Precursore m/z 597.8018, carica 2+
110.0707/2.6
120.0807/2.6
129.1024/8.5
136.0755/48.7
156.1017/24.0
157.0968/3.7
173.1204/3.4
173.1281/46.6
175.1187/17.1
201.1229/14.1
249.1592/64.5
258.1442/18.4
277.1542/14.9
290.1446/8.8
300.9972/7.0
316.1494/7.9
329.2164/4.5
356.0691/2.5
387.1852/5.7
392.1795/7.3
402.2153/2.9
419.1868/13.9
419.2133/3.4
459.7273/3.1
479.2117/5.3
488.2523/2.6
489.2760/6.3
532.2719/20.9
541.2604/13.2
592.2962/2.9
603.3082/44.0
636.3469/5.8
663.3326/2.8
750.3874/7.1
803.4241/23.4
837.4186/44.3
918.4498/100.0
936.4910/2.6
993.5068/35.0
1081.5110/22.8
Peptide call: LYDK(lac)ALEDR
Conf.: probable
Alternative assignments: none
PTMs: lactylation on K4
Molecular formula: C52H83N13O19
Share of listed intensity explained: 64%
Observed mass: 1193.589 Da
Stretches of unproven order: none
Fragment assignments: 136.0755 Imm-Y, 175.1187 y1, 249.1592 a2, 277.1542 b2, 290.1446 y2, 316.1494 int DK(lac), 387.1852 int DK(lac)A, 392.1795 b3, 402.2153 y6(2+), 419.1868 y3, 459.7273 y7(2+), 479.2117 int YDK(lac), 532.2719 y4, 541.2604 y8(2+), 592.2962 b4, 603.3082 y5, 663.3326 b5, 803.4241 y6, 918.4498 y7, 1081.5110 y8

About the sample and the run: The sample is from Frankliniella sp. BIOUG14947-G11. Sample conditions: material: whole insect; extract: anti-lactyllysine immunoaffinity enrichment. The digestion used trypsin. How were the spectra acquired? On Q Exactive HF, using HCD.